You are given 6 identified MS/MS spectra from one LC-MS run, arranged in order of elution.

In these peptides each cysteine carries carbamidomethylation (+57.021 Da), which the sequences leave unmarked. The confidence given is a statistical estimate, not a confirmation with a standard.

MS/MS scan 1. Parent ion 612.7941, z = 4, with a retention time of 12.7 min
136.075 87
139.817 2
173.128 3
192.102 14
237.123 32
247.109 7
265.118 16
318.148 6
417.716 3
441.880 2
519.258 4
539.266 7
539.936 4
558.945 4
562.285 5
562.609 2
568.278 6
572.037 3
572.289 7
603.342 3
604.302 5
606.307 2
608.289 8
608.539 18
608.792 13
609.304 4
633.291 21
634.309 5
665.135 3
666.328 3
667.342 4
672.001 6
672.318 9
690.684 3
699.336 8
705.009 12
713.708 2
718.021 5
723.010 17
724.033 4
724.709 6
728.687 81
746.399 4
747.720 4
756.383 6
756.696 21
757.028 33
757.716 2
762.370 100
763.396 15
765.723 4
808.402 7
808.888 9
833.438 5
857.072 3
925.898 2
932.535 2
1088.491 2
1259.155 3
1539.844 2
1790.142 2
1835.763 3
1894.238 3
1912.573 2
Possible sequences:
1. YTAVQRNSSEREGHSINTREN, 90%
Mods: none
Cleavages seen: 8 of 20
Protein's organism: Homo sapiens
Measured neutral mass: 2447.147 Da
Peaks accounted for: y4 = 519.258; y5 = 633.291; y18 3+ = 705.009; y19 3+ = 728.687; y20 3+ = 762.370; b2 = 265.118; b7 = 833.438; b14 3+ = 539.266; b15 3+ = 568.278; b2-H2O = 247.109; b3-H2O = 318.148; a2 = 237.123; precursor-H2O 4+ = 608.289; precursor-NH3 4+ = 608.539; Imm-Y = 136.075; precursor-NH3 4+ iso1 = 608.792

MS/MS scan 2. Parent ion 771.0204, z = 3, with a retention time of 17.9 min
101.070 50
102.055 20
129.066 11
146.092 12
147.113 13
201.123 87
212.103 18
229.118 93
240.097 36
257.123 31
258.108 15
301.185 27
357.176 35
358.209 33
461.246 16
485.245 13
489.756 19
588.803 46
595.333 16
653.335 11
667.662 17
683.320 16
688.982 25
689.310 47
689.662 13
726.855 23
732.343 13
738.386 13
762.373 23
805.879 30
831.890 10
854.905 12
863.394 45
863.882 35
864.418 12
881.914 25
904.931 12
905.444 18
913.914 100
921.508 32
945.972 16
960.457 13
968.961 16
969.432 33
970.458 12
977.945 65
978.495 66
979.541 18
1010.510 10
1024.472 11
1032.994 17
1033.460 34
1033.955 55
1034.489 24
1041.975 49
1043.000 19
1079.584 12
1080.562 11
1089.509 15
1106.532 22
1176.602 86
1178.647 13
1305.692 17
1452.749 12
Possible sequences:
1. VEQQTDSAM[+15.9949]EPTGPTQERYK, 99%
Mods: oxidation on M9
Cleavages seen: 12 of 19
Protein's organism: Homo sapiens
Measured neutral mass: 2310.039 Da
Peaks accounted for: y1 = 147.113; y7 2+ = 461.246; y8 = 978.495; y8 2+ = 489.756; y10 = 1176.602; y10 2+ = 588.803; y11 2+ = 653.335; y12 2+ = 726.855; y13 2+ = 762.373; y14 2+ = 805.879; y15 2+ = 863.394; y16 2+ = 913.914; y17 2+ = 977.945; y18 2+ = 1041.975; b2 = 229.118; b3 = 357.176; y16-CH4SO 2+ = 881.914; y17-NH3 2+ = 969.432; y18-NH3 2+ = 1033.460; a2 = 201.123; internal EQ-H2O = 240.097; internal QQ = 257.123; internal EQ = 258.108; Imm-Q = 101.070; Imm-E = 102.055; y18-NH3 2+ iso1 = 1033.955

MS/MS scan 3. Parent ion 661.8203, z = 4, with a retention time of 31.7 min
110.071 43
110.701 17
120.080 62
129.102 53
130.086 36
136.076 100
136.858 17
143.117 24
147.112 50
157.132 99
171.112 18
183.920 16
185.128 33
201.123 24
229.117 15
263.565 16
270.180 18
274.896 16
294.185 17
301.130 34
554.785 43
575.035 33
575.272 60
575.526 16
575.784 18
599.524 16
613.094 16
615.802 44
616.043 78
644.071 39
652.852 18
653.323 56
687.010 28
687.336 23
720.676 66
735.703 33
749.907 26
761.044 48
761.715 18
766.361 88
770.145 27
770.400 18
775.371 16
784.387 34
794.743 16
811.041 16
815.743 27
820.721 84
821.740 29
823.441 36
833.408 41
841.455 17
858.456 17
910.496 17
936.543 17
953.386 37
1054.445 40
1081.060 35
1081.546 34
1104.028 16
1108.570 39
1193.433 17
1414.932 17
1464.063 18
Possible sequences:
1. ALYHTEERGQPCSQNYRLFFK, 90%
Mods: only the fixed ones
Cleavages seen: 6 of 20
Protein's organism: Homo sapiens
Measured neutral mass: 2643.252 Da
Peaks accounted for: y1 = 147.112; y2 = 294.185; y16 3+ = 687.010; y17 3+ = 720.676; y18 3+ = 766.361; y19 3+ = 820.721; b2 = 185.128; b19 3+ = 784.387; b20 3+ = 833.408; y1-H2O = 129.102; y1-NH3 = 130.086; a2 = 157.132; Imm-H = 110.071; Imm-F = 120.080; Imm-Y = 136.076

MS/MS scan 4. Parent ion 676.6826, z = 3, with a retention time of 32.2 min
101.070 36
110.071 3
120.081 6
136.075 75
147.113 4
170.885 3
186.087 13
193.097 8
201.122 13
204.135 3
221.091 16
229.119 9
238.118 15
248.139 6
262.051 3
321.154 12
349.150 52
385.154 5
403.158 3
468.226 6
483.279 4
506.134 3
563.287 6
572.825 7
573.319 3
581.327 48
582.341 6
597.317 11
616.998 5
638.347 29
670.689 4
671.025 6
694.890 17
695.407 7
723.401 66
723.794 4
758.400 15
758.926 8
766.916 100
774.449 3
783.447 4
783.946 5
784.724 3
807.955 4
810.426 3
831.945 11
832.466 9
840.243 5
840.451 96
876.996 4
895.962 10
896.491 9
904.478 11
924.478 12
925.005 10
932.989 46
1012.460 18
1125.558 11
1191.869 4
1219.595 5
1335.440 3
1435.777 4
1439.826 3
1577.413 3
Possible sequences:
1. YGQFSGLNPGGRPITPPRN, 90%
Mods: none
Cleavages seen: 8 of 18
Protein's organism: Homo sapiens
Measured neutral mass: 2027.026 Da
Peaks accounted for: y11 2+ = 581.327; y12 2+ = 638.347; y13 2+ = 694.890; y14 2+ = 723.401; y15 2+ = 766.916; y16 2+ = 840.451; y17 2+ = 904.478; y18 2+ = 932.989; b2 = 221.091; b3 = 349.150; y15-NH3 2+ = 758.400; y17-NH3 2+ = 895.962; y18-NH3 2+ = 924.478; a2 = 193.097; a3 = 321.154; internal GQ = 186.087; Imm-Q = 101.070; Imm-F = 120.081; Imm-Y = 136.075

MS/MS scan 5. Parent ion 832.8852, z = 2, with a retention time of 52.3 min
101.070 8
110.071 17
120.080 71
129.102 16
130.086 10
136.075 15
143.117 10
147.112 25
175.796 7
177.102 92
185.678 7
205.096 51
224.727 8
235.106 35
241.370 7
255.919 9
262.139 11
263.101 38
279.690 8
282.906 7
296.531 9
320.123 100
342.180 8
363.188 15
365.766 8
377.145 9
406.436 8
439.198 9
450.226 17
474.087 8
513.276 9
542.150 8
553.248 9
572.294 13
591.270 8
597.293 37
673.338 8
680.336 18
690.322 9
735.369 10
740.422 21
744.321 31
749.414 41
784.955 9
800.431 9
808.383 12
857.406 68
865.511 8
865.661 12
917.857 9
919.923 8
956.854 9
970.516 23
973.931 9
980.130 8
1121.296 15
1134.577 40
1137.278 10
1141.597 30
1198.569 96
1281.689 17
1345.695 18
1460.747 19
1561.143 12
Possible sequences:
1. GFDFGGNIIM[+15.9949]FSTDK, 99%
Mods: oxidation on M10
Cleavages seen: 10 of 14
Protein's organism: Homo sapiens
Measured neutral mass: 1663.756 Da
Peaks accounted for: y1 = 147.112; y2 = 262.139; y3 = 363.188; y4 = 450.226; y5 = 597.293; y6 = 744.321; y7 = 857.406; y11 = 1198.569; y12 2+ = 673.338; b2 = 205.096; b3 = 320.123; y1-H2O = 129.102; y1-NH3 = 130.086; y11-CH4SO = 1134.577; y11-NH3 2+ = 591.270; a2 = 177.102; internal FS = 235.106; internal FD = 263.101; internal GGNI = 342.180; internal DFGG = 377.145; Imm-F = 120.080

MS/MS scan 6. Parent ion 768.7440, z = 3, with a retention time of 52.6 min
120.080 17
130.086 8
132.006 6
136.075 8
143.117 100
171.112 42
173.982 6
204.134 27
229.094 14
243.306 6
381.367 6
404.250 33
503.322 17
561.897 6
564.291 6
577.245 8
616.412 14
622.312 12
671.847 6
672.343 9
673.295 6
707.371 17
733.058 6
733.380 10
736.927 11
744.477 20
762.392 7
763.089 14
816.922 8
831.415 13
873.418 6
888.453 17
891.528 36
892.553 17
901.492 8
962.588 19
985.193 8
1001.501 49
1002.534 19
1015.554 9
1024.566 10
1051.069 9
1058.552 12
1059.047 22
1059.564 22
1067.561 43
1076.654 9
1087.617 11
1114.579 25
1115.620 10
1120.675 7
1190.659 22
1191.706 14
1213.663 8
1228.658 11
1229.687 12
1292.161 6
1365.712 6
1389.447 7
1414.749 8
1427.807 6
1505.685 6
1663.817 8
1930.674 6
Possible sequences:
1. AVSSNDRASLINNAFQLVSIGK, 90%
Mods: none
Cleavages seen: 9 of 21
Protein's organism: Homo sapiens
Measured neutral mass: 2303.210 Da
Peaks accounted for: y2 = 204.134; y4 = 404.250; y5 = 503.322; y6 = 616.412; y8 = 891.528; y11 = 1190.659; y20 2+ = 1067.561; b2 = 171.112; b10 = 1001.501; b11 = 1114.579; b13 2+ = 671.847; b14 2+ = 707.371; b20 2+ = 1051.069; y1-NH3 = 130.086; y10-NH3 = 1059.564; y19-NH3 2+ = 1015.554; y20-H2O 2+ = 1058.552; y20-NH3 2+ = 1059.047; a2 = 143.117; internal NN = 229.094; Imm-F = 120.080; b13 2+ iso1 = 672.343

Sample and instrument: Organism: Homo sapiens. Fragment ions were generated by HCD.